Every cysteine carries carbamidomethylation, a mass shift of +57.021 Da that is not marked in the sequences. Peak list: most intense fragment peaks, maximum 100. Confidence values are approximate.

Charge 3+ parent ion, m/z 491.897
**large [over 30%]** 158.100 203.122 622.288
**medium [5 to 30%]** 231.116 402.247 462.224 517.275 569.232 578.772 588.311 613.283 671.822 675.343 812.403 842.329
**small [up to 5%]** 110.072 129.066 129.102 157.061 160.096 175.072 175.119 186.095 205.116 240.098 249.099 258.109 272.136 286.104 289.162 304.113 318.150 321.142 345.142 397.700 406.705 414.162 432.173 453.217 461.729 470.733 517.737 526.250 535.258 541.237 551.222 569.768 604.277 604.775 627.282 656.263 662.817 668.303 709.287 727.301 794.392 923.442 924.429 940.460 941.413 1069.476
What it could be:
#1 MVSSEQHSADLNR, probability 0.99
Formula: C58H96N20O23S; Intensity explained: 81%; Species: Homo sapiens; Observed mass: 1472.669 Da; Residues whose order the peaks leave open: none
Annotated peaks:
110.07 immonium H
157.06 internal SS-H2O
175.07 internal SS
175.12 y1
203.12 a2
231.12 b2
240.10 internal EQ-H2O
258.11 internal EQ
272.14 y2-NH3
286.10 internal SSE-H2O
289.16 y2
304.11 internal SSE
318.15 b3
345.14 internal SEQ
397.70 y7-H2O++
402.25 y3
406.71 y7++
432.17 internal SSEQ
461.73 y8-H2O++
462.22 y8-NH3++
470.73 y8++
517.28 y4
526.25 y9-H2O++
535.26 y9++
569.77 y10-H2O++
578.77 y10++
588.31 y5
613.28 y11-H2O++
622.29 y11++
662.82 y12-H2O++
671.82 y12++
675.34 y6
794.39 y7-H2O
812.40 y7
923.44 y8-NH3
940.46 y8

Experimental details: Species: Homo sapiens. Which fragmentation method? HCD.